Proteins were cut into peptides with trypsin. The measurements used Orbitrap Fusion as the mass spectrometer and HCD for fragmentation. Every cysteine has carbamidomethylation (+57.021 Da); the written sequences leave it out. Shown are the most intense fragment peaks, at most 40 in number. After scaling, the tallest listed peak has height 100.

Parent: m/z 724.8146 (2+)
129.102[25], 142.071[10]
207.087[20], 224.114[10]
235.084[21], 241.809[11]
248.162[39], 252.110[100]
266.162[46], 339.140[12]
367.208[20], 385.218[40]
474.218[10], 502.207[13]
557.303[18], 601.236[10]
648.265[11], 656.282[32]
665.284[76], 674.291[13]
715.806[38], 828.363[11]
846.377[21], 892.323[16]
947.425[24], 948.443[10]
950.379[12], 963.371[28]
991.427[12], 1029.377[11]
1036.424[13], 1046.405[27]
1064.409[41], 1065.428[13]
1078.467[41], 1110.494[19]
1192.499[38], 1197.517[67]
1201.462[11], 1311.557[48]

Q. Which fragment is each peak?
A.
248.162	y2 +KT
385.218	y3 +H
557.303	y5 +AT
846.377	y7 +CE
947.425	y8 +T
474.218	y8(2+)
1110.494	y9 +Y
1197.517	y10 +S
1311.557	y11 +N
656.282	y11(2+)
252.110	b2 +HN
339.140	b3 +S
502.207	b4 +Y
892.323	b7 +TCE
963.371	b8 +A
1064.409	b9 +T
1201.462	b10 +H
601.236	b10(2+)
665.284	b11(2+) +K
367.208	y3-H2O
828.363	y7-H2O
235.084	b2-NH3
1046.405	b9-H2O
224.114	a2
715.806	precursor-H2O(2+)
266.162	int. HK

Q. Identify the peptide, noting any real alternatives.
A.
#1 HNSYTCEATHKT [confident]

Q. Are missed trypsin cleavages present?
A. Missed after K11; count 1.

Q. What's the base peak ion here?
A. You are looking at b2 at m/z 252.110, which corresponds to the first 2 residues (HN), charge 1+.